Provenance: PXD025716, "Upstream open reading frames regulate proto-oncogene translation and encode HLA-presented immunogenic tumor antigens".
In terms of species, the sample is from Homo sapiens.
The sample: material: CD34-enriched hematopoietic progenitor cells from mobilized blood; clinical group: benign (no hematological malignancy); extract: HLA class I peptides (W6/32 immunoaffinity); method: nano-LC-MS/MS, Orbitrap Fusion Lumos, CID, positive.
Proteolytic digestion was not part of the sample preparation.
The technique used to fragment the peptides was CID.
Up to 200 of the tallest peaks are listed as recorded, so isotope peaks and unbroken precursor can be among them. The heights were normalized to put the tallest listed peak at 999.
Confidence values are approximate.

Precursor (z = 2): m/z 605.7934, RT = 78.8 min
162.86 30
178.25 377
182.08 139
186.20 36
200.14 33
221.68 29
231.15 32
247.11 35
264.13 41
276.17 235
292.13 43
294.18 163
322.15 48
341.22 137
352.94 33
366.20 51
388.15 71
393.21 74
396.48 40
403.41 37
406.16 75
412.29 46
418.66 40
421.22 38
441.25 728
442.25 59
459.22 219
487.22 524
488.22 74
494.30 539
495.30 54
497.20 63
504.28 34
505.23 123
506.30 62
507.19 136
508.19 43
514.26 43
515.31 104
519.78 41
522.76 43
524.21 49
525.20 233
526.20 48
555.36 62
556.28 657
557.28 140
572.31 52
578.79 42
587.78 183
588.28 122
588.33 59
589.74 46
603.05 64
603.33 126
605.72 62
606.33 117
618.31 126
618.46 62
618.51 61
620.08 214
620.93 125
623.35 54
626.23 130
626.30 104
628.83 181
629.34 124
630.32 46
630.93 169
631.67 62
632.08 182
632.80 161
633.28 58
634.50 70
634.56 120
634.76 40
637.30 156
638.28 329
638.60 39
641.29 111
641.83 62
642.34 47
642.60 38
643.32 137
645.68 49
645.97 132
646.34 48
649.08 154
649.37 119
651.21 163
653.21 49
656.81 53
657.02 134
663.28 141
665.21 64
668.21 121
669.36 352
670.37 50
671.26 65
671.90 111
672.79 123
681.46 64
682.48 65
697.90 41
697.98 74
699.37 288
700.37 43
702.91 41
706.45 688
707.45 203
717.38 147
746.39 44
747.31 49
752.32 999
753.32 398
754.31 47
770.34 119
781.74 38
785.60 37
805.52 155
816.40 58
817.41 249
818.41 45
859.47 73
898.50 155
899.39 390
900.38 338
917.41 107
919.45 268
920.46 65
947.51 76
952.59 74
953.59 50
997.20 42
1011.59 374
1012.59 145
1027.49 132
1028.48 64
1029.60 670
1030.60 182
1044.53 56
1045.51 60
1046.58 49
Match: QYSYIDFKF [very high]
Modified residues: none
Formula: C60H79N11O16
Theoretical neutral mass: 1209.5706 Da
Backbone bonds with an ion: 6 of 8
Source protein: E3 ubiquitin-protein ligase RNF216 (RNF216, Q9NWF9)
Location: 434-442
Protein's organism: Homo sapiens
Order not fixed by the main ion series: Q1-Y2, S3-Y4
Peak labels: 264.13 a_2; 276.17 y_2-H2O; 292.13 b_2; 294.18 y_2; 441.25 y_3; 442.25 y_3 13C; 504.28 IDFK internal; 524.21 b_4-H2O; 525.20 b_4-NH3; 526.20 b_4-NH3 13C; 556.28 y_4; 557.28 y_4 13C; 637.30 b_5-H2O; 638.28 b_5-NH3; 669.36 y_5; 752.32 b_6-H2O; 753.32 b_6-H2O 13C; 770.34 b_6; 899.39 b_7-H2O; 900.38 b_7-NH3; 917.41 b_7; 919.45 y_7; 920.46 y_7 13C; 1027.49 b_8-H2O; 1028.48 b_8-NH3; 1045.51 b_8
Another precursor seems to contribute: EEFVIVKALY (2+), giving 182.08 y_1; 366.20 y_3; 406.16 b_3; 494.30 y_4; 505.23 b_4; 618.31 b_5; 706.45 y_6; 717.38 b_6; 805.52 y_7; 952.59 y_8; 1029.60 b_9